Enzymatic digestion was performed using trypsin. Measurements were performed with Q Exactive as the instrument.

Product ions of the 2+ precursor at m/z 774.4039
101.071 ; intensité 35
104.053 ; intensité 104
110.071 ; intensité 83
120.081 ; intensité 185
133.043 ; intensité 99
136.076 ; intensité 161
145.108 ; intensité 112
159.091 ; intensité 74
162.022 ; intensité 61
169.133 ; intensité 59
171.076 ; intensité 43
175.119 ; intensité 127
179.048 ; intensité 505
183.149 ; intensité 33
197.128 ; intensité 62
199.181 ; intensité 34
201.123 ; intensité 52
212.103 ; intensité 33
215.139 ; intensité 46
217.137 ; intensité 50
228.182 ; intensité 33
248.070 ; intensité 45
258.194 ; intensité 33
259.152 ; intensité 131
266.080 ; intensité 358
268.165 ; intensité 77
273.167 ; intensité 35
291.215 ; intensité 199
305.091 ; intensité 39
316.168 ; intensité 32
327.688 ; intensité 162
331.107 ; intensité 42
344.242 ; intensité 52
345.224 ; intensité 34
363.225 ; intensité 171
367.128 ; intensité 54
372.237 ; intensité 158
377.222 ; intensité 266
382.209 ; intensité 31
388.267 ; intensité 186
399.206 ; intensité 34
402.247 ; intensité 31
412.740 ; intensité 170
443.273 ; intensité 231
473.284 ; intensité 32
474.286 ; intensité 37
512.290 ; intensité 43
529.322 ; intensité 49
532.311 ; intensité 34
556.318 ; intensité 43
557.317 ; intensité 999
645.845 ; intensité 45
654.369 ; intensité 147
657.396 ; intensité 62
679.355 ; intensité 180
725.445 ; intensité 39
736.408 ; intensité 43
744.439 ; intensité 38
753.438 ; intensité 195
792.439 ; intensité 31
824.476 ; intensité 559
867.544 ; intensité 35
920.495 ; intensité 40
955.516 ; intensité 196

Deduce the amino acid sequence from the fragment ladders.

For precursor m/z 774.4039 and charge 2+: neutral mass 1546.793 Da.

In the y series, reading runs from the C-terminus and begins at water plus a proton (19.018):
y1 179.048: +160.030 = C(+57.02)
y2 266.080: +87.032 = S
y3 367.128: +101.048 = T
Last y ion to whole peptide (MH+): 1180.67 = a gap of unknown composition

b series, reading in from the N-terminus, initial value a proton (1.007):
b1 259.152: +258.145 = N with the terminal +144.10
b2 372.237: +113.085 = L/I
b3 443.273: +71.036 = A
b4 557.317: +114.044 = N
b5 654.369: +97.052 = P
b6 753.438: +99.069 = V
b7 824.476: +71.038 = A
b8 955.516: +131.040 = M

Across the two ladders, b 955.516 to the complement of y 367.128: 226.16 = perhaps L/I + L/I

These singly charged ions give only part of the sequence: (itraq4)-NLANPVAM[226.16 Da]TSC(cam). Read L as L or I.

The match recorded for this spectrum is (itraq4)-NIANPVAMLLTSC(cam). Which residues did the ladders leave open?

LL weighs 226.168, for the gap of 226.16.
Total: 1546.797 Da calculated, 1546.793 Da from the precursor.

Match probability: 99%
Assignments:
  179.048 y(1)
  266.080 y(2)
  367.128 y(3)
  259.152 b(1)
  372.237 b(2)
  443.273 b(3)
  557.317 b(4)
  654.369 b(5)
  753.438 b(6)
  824.476 b(7)
  955.516 b(8)
  248.070 y(2)-H2O
  736.408 b(6)-NH3
  344.242 a(2)
  529.322 a(4)
  725.445 a(6)
  169.133 int PV-CO
  197.128 int PV
  212.103 int NP
  215.139 int LT
  268.165 int PVA
  316.168 int AML
  382.209 int ANPV
  399.206 int PVAM
  512.290 int PVAML
  104.053 imm. M
  133.043 imm. C(cam)
  145.108 intact tag